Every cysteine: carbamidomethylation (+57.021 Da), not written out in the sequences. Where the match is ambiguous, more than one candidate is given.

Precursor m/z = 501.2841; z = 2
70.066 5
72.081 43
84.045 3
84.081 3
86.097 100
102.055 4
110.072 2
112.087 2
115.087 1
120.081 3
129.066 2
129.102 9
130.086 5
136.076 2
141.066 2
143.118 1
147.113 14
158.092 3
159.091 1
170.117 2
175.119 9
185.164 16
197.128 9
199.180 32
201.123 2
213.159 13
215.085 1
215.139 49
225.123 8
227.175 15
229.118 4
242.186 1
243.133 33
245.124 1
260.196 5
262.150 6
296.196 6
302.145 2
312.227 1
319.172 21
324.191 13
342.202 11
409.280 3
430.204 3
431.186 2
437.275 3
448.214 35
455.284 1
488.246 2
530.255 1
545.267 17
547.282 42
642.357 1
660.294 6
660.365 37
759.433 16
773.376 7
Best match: ELVLVEGSR (secure)
Elemental formula: C43H76N12O15
Monoisotopic mass: 1000.5553 Da
Precursor mass error: -1.7 ppm
Bonds covered: 7 of 8
Stretches of unproven order: E1-L2
Peak labels: 72.081 -> V immonium; 84.045 -> E-H2O immonium; 86.097 -> L/I immonium; 102.055 -> a1; 112.087 -> R-NH3 immonium; 158.092 -> y1-NH3; 175.119 -> y1; 185.164 -> int. LV-CO; 201.123 -> int. VE-CO; 213.159 -> int. LV; 215.139 -> a2; 225.123 -> b2-H2O; 229.118 -> int. VE; 243.133 -> b2; 245.124 -> y2-NH3; 262.150 -> y2; 302.145 -> y3-NH3; 312.227 -> int. VLV; 319.172 -> y3; 324.191 -> b3-H2O; 342.202 -> b3; 430.204 -> y4-H2O; 431.186 -> y4-NH3; 437.275 -> b4-H2O; 448.214 -> y4; 455.284 -> b4; 530.255 -> y5-NH3; 547.282 -> y5; 642.357 -> y6-H2O; 660.365 -> y6; 759.433 -> y7

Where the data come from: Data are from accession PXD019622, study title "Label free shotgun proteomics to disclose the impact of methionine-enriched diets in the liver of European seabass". The sample material stems from Dicentrarchus labrax. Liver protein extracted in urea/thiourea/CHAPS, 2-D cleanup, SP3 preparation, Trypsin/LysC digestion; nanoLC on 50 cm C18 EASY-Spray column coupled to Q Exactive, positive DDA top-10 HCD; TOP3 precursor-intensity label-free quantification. The sample: material: liver; time: 85 days of feeding. Proteins were subjected to digestion with trypsin. The experiment used Q Exactive as its mass spectrometer.